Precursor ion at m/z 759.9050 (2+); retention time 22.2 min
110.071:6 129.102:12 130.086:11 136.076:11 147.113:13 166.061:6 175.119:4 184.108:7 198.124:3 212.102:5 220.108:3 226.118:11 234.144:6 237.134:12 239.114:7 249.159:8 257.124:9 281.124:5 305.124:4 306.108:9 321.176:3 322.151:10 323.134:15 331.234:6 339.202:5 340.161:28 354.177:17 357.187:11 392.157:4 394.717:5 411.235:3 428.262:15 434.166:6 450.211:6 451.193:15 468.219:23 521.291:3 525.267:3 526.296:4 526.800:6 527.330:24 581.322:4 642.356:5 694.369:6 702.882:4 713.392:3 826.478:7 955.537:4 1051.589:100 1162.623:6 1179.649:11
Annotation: y11 = 1051.589; b3 = 340.161; y5 = 527.330; b4 = 468.219; int PQQ = 354.177; b4-NH3 = 451.193; y4 = 428.262; b3-NH3 = 323.134; int PQ = 226.118; y12 = 1179.649; b3-H2O = 322.151; int QQ = 257.124; y8 = 826.478; a2 = 184.108; b4-H2O = 450.211; y12-NH3 = 1162.623; y14-NH3++ = 694.369; b2 = 212.102; int PGAL = 339.202; y6 = 642.356; y11++ = 526.296; y1 = 175.119; y12-H2O++ = 581.322; y14++ = 702.882; y7 = 713.392; int PGALAD = 525.267; y4-NH3 = 411.235; int PQ-CO = 198.124
Best hit: NPQQPGALADVPGVR, probability 0.99
PTMs: none
Monoisotopic mass: 1517.7950 Da
Precursor error: +0.3 ppm
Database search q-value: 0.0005
Residues whose order the peaks leave open: P5-A7, P12-V14

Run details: The sample: material: biological traces on historical clothing; extract: SDS-PAGE single band, trypsin digest. Enzyme used for proteolysis: trypsin. Instrument | Orbitrap Astral.